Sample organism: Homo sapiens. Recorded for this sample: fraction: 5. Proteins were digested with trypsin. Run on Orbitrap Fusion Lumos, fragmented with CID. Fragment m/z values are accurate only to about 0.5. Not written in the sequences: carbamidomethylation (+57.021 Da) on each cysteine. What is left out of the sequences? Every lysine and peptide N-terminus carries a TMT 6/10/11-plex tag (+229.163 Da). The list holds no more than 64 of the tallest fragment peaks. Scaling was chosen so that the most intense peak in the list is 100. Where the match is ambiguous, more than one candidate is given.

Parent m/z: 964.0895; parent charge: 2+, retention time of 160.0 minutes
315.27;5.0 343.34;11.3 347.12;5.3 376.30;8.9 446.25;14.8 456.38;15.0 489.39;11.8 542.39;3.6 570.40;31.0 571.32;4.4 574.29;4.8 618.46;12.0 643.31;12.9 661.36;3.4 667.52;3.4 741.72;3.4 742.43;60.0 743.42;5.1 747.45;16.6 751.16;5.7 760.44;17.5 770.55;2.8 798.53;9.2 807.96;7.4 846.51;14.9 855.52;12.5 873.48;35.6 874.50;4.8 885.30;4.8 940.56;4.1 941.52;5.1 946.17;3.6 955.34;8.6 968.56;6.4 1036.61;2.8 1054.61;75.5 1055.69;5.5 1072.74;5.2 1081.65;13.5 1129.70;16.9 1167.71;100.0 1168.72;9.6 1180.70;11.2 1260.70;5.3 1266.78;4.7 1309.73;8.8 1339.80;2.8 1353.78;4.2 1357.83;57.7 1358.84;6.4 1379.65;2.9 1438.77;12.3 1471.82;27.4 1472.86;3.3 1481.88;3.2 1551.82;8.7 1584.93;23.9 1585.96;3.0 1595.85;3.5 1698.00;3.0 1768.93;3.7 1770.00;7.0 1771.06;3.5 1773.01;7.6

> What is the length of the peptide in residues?
The peptide is 13 residues long.

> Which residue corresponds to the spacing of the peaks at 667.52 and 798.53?
The gap amounts to 131.01; the matching residue is methionine (M) at residue mass 131.04.

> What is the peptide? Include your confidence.
IINPMGLLVEELK - near certain

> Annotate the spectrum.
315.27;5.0 [a1] 343.34;11.3 [b1] 347.12;5.3 [unassigned] 376.30;8.9 [y1] 446.25;14.8 [unassigned] 456.38;15.0 [b2] 489.39;11.8 [y2] 542.39;3.6 [a3] 570.40;31.0 [b3] 571.32;4.4 [b3 13C] 574.29;4.8 [unassigned] 618.46;12.0 [y3] 643.31;12.9 [unassigned] 661.36;3.4 [unassigned] 667.52;3.4 [b4] 741.72;3.4 [unassigned] 742.43;60.0 [unassigned] 743.42;5.1 [unassigned] 747.45;16.6 [y4] 751.16;5.7 [unassigned] 760.44;17.5 [unassigned] 770.55;2.8 [a5] 798.53;9.2 [b5] 807.96;7.4 [unassigned] 846.51;14.9 [y5] 855.52;12.5 [b6] 873.48;35.6 [unassigned] 874.50;4.8 [unassigned] 885.30;4.8 [unassigned] 940.56;4.1 [a7] 941.52;5.1 [y6-18] 946.17;3.6 [unassigned] 955.34;8.6 [parent-18^2+] 968.56;6.4 [b7] 1036.61;2.8 [unassigned] 1054.61;75.5 [unassigned] 1055.69;5.5 [unassigned] 1072.74;5.2 [y7] 1081.65;13.5 [b8] 1129.70;16.9 [y8] 1167.71;100.0 [unassigned] 1168.72;9.6 [unassigned] 1180.70;11.2 [b9] 1260.70;5.3 [y9] 1266.78;4.7 [unassigned] 1309.73;8.8 [b10] 1339.80;2.8 [y10-18] 1353.78;4.2 [unassigned] 1357.83;57.7 [y10] 1358.84;6.4 [y10 13C] 1379.65;2.9 [unassigned] 1438.77;12.3 [b11] 1471.82;27.4 [y11] 1472.86;3.3 [y11 13C] 1481.88;3.2 [unassigned] 1551.82;8.7 [b12] 1584.93;23.9 [y12] 1585.96;3.0 [y12 13C] 1595.85;3.5 [unassigned] 1698.00;3.0 [unassigned] 1768.93;3.7 [unassigned] 1770.00;7.0 [unassigned] 1771.06;3.5 [unassigned] 1773.01;7.6 [unassigned]

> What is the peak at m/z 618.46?
m/z 618.46 is labelled y3, which refers to the last 3 residues (ELK), charge 1+.

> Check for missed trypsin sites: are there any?
Zero.

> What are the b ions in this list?
b1, b2, b3, b4, b5, b6, b7, b8, b9, b10, b11 and b12.

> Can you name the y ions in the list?
y1, y2, y3, y4, y5, y7, y8, y9, y10, y11 and y12.